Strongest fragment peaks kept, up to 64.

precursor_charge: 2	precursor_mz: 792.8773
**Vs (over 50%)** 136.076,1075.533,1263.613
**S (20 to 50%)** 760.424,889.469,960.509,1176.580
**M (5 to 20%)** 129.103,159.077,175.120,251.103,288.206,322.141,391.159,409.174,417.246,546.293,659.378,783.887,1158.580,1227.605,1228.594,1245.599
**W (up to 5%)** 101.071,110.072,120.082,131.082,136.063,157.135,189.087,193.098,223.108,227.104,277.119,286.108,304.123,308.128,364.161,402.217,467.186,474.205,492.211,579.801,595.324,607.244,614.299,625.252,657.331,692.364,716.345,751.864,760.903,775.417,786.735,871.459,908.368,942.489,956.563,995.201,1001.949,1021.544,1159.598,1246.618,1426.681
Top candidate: TGYSTDAETLEELR
Confidence in the match: very strong
Close rivals: none found
Precursor error: +5.4 ppm; Protein: DNA polymerase I (polA, A0A8S0WPX1); Protein positions: 668-681; Observed mass: 1583.740 Da; Stretches of unproven order: T1-G2
What each peak is: 131.082: a_2; 136.076: Y immonium; 159.077: b_2; 175.120: y_1; 189.087: int ST; 223.108: int YS-CO; 251.103: int YS; 288.206: y_2; 308.128: int GYS; 322.141: b_3; 391.159: b_4-H2O; 409.174: b_4; 417.246: y_3; 492.211: b_5-H2O; 546.293: y_4; 607.244: b_6-H2O; 625.252: b_6; 659.378: y_5; 760.424: y_6; 871.459: y_7-H2O; 889.469: y_7; 908.368: b_9-H2O; 942.489: y_8-H2O; 960.509: y_8; 1075.533: y_9; 1158.580: y_10-H2O; 1176.580: y_10; 1245.599: y_11-H2O; 1263.613: y_11; 1426.681: y_12

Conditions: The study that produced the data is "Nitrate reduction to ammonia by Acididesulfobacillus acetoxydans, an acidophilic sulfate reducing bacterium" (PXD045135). Material from Acididesulfobacillus acetoxydans was analysed. The sample: strain: DSM 29876; material: cells; medium: anoxic basal medium with glycerol and yeast extract; time: mid-exponential phase; treatment: nitrate as electron acceptor (20 mM nitrate). The sample was digested using trypsin. For these measurements the instrument was Orbitrap Exploris 480 and fragmentation was done by HCD.